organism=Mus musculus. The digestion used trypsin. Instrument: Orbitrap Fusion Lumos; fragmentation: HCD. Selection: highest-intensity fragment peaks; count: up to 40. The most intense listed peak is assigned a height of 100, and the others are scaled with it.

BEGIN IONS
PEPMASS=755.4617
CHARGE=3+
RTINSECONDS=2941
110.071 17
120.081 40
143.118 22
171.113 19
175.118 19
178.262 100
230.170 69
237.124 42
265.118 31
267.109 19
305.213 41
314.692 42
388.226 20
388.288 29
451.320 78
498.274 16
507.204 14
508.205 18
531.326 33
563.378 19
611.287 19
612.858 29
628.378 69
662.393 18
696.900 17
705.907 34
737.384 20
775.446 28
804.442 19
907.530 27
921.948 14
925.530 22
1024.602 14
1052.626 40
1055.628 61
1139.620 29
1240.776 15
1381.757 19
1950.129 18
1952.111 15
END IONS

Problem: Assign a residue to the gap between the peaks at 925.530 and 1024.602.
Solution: The peaks are 99.072 apart, matching valine (V) with residue mass 99.068.

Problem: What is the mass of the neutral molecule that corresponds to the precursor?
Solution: A neutral mass of 2263.363 Da follows from (m/z − 1.00728) × 3.

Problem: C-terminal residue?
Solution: Lysine, i.e. K.

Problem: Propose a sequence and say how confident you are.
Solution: TYVEK[+304.2071]VDELK[+304.2071]K[+304.2071] 0.99

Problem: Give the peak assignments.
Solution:
  237.124 a2
  265.118 b2
  305.213 whole tag
  451.320 y1
  563.378 y4++
  907.530 b10++
  925.530 b5
  1024.602 b6
  1139.620 b7
  1240.776 y5
  1381.757 b9

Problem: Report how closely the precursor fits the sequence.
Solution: theoretical_mz=755.4609; error=+1.0 ppm.

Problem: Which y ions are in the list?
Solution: y1, y4 and y5.

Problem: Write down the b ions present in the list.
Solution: b2, b5, b6, b7, b9 and b10.

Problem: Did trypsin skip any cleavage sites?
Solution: 2 missed: after K5 and K10.